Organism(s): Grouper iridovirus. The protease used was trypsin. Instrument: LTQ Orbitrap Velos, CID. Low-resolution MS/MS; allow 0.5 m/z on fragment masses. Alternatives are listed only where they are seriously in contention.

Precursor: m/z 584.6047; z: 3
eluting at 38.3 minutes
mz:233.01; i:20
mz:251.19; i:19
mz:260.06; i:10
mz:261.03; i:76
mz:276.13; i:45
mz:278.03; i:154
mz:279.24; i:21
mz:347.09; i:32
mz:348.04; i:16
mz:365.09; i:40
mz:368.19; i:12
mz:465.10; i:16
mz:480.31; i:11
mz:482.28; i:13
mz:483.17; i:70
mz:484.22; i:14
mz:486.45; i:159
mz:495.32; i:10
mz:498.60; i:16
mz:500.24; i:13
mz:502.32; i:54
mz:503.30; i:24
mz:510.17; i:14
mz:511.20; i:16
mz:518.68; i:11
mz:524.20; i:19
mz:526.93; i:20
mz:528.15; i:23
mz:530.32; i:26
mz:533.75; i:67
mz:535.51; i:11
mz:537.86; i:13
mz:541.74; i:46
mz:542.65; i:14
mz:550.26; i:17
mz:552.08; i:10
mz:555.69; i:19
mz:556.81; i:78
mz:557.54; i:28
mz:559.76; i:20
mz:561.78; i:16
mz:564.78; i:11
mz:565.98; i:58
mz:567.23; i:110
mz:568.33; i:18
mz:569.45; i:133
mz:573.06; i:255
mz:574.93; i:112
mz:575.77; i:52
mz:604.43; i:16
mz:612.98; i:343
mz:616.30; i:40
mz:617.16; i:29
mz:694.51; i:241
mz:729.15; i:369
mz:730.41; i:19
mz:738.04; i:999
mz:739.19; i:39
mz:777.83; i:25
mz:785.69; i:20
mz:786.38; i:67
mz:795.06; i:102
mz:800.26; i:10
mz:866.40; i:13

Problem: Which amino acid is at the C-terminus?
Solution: R, that is, arginine.

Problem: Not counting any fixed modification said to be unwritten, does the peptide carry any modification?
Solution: No reportable modification.

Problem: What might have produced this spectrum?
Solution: YNSYSAAEHLNPETR [99%]

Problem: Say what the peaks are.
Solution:
b_2-NH3 261.03
y_2 276.13
b_2 278.03
b_3-H2O 347.09
b_3 365.09
y_4 502.32
b_4 528.15
y_9++ 533.75
y_10++ 569.45
y_11++ 612.98
y_5 616.30
y_12++ 694.51
y_13++ 738.04
y_14++ 795.06

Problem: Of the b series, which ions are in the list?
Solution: b2, b3 and b4.